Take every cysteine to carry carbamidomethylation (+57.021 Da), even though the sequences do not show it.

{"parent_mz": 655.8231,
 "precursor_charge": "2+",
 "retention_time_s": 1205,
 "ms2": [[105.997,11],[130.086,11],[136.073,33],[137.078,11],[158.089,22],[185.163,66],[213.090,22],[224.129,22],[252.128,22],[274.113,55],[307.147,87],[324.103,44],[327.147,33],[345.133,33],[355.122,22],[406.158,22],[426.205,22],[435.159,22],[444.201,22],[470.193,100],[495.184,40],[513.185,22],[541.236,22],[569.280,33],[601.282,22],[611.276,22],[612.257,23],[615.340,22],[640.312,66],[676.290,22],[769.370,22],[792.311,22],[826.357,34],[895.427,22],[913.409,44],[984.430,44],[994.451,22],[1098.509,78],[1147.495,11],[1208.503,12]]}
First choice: LVNASGEAVYCK, probability 0.99
Mass error: -1.5 ppm | Explained intensity: 38% | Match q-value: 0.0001 | From protein: Catalase (CAT, A0A5F9C2R4) | Residues: 234-245 | Precursor neutral mass: 1309.632 Da | Order not fixed by the main ion series: L1-V2, S5-G6, V9-Y10, C11-K12
Identified fragments: 307.147 y(2); 1098.509 y(10); 640.312 y(5); 185.163 a(2); 913.409 y(8); 984.430 y(9); 569.280 y(4); 541.236 y(10)-NH3++; 769.370 y(6); 130.086 y(1)-NH3; 1147.495 b(11)-NH3

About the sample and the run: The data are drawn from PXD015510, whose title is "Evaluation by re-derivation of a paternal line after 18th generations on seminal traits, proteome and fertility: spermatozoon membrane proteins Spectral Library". Species: Oryctolagus cuniculus cuniculus. Sample details: strain: paternal line R; material: spermatozoa. The digesting enzyme was trypsin. MS/MS acquired on TripleTOF 5600.